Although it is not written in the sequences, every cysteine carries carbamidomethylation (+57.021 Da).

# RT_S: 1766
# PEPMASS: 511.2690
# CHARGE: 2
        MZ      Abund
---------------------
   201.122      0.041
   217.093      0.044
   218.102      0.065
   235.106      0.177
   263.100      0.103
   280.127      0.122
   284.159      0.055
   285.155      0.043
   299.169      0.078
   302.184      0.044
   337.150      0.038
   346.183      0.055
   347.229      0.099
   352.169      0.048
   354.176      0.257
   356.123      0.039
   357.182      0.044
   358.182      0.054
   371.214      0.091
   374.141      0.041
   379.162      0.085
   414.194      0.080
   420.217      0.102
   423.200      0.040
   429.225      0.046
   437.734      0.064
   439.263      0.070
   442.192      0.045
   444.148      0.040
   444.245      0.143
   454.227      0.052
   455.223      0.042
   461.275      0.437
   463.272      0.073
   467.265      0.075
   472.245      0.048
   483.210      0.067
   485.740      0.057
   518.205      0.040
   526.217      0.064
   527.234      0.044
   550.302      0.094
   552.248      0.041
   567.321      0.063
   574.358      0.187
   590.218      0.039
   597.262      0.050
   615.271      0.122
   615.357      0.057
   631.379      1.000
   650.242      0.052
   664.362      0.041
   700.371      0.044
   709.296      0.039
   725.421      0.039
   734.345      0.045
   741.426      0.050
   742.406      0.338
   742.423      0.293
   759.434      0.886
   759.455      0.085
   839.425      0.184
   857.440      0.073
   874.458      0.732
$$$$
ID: FDQGINSIK
Reliability: 99%
Modifications: none | Chemical formula: C45H72N12O15 | Theoretical neutral mass: 1020.5240 Da | Error: -0.6 ppm | Cleavages seen: 6 of 8 | Order not fixed by the main ion series: S7-K9
Assignments: y6 (631.379); y7 (759.434); y8 (874.458); y4 (461.275); y7-17 (742.406); y5 (574.358); a2 (235.106); y4-17 (444.245); b2 (263.100); y3 (347.229); y7-18^2 (371.214); internal QGI (299.169); y8-17 (857.440); y8^2 (437.734); y7-18 (741.426); y8-17^2 (429.225); internal GIN (285.155); b3-17 (374.141); internal SI (201.122)

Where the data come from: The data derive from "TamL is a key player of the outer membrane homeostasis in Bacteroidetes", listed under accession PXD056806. Sample origin: Flavobacterium johnsoniae. Proteins were digested with trypsin. For these measurements the instrument was timsTOF Pro.